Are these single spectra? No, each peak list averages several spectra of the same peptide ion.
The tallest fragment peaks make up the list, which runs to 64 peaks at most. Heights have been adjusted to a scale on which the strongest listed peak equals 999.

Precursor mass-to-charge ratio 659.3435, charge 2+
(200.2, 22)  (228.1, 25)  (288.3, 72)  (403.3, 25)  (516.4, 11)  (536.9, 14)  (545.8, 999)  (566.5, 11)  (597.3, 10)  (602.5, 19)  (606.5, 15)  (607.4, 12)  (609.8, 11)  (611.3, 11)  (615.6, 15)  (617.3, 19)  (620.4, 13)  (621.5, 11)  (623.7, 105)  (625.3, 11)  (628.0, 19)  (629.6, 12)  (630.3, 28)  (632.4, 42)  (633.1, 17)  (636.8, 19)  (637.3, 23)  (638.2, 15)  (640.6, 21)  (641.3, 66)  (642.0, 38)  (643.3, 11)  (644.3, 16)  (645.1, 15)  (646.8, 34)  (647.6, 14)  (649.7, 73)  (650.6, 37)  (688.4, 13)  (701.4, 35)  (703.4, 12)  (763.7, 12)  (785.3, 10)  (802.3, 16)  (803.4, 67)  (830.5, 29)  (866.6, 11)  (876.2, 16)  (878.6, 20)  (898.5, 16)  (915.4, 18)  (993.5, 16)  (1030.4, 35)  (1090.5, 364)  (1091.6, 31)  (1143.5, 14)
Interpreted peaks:
200.2 → a2
228.1 → b2
288.3 → y2
403.3 → y3
545.8 → y9^2+
630.3 → y5
701.4 → y6
830.5 → y7
1030.4 → b9
1090.5 → y9
1091.6 → y9 13C
Interpretation: NLPYEANIDIR
Probability correct: 0.99
PTMs: none; Formula: C58H92N16O19; Protein match: GPN-loop GTPase 1 (SPBC119.15, O42906); Position in protein: 50-60; Order not fixed by the main ion series: N1-L2, P3-Y4, N7-I8, I10-R11

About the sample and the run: The specimen is from Schizosaccharomyces pombe. Fragmentation by CID. Fragments were measured at unit resolution, so match them within 0.5 m/z.